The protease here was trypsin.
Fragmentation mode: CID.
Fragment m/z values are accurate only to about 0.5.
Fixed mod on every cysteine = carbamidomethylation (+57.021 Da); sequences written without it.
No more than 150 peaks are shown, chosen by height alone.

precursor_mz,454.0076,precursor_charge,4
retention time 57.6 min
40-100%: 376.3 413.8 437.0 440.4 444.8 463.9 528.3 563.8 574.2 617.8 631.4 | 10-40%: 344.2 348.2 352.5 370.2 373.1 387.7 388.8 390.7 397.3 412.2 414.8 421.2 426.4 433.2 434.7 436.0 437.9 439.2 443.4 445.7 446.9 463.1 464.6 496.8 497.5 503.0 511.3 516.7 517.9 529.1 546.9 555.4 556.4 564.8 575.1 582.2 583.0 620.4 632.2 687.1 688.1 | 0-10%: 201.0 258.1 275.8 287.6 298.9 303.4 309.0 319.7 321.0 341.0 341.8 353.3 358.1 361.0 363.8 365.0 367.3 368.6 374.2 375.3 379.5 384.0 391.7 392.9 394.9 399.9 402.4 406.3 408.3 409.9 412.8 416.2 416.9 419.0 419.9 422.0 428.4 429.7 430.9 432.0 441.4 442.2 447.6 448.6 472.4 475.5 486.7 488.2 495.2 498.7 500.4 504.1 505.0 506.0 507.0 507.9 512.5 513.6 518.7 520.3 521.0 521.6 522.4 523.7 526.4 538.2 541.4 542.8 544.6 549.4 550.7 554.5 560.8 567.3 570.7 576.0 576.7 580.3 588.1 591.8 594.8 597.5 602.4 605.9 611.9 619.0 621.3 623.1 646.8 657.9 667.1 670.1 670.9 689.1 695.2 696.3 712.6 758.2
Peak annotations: 574.2 y5, 687.1 y6, 463.9 b8^2, 528.3 b9^2, 563.8 b10^2, 376.3 b10^3, 620.4 b11^2 or y11-H2O^2, 688.1 y6+i
Peptide candidates:
1. KKVEAELQEALANLEK (confident)
Modifications: none | Elemental formula: C79H137N21O27 | Calculated mass: 1811.9993 Da | Precursor error: +1.1 ppm | Intensity explained: 22% | Backbone bonds with an ion: 4 of 15 | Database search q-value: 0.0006 | Precursor neutral mass: 1812.001 Da